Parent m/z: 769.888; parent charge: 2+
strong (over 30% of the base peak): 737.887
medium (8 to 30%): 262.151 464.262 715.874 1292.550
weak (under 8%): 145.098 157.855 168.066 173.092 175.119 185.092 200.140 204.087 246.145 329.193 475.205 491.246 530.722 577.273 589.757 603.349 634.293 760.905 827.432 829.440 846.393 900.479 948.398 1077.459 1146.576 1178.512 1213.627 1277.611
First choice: TARYM(ox)APEVLESR (confidence 0.99)
Molecular formula: C65H107N19O22S | Calculated mass: 1537.7559 Da | Cleavages seen: 7 of 12 | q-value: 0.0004 | Species: Mus musculus | Observed mass: 1537.761 Da | Stretches of unproven order: T1-A2, Y4-M5, P7-E8, V9-E11
Matched peaks: 145.098 (a2) | 173.092 (b2) | 175.119 (y1) | 262.151 (y2) | 329.193 (b3) | 603.349 (y5) | 737.887 (precursor-CH4SO++) | 829.440 (y7) | 900.479 (y8) | 1146.576 (y10-CH4SO) | 1213.627 (b11-CH4SO) | 1277.611 (b11)

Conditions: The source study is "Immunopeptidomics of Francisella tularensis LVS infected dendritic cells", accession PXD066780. No protease was used to prepare these peptides. Acquisition instrument: Q Exactive.